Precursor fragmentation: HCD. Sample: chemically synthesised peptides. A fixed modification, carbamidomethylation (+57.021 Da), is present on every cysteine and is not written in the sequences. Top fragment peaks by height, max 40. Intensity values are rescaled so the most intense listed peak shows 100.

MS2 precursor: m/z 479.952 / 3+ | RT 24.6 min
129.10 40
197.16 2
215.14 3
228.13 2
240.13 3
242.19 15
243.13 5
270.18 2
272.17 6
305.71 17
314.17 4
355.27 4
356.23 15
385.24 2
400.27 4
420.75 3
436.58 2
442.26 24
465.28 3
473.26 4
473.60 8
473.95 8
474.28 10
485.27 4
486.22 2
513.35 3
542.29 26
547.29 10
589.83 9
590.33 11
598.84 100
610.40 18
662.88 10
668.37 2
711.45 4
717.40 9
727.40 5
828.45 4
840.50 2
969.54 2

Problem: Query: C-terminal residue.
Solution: The residue is arginine (R).

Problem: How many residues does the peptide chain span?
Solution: The peptide has 12 residues.

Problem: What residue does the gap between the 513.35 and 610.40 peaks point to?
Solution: The separation is 97.05, consistent with proline (P) at residue mass 97.05.

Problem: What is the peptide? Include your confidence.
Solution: LKINEETPLKPR - confident, 99%

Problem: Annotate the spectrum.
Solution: int(IN) at 228.13, b2 at 242.19, y2 at 272.17, y5++ at 305.71, b3 at 355.27, y6++ at 356.23, y3 at 400.27, y7++ at 420.75, y11+++ at 442.26, precursor-H2O+++ at 473.95, precursor-NH3+++ at 474.28, y8++ at 485.27, int(INEE) at 486.22, y4 at 513.35, y9++ at 542.29, y10-H2O++ at 589.83, y10-NH3++ at 590.33, y10++ at 598.84, y5 at 610.40, y11++ at 662.88, y6 at 711.45, b6 at 727.40, b7 at 828.45, y7 at 840.50, y8 at 969.54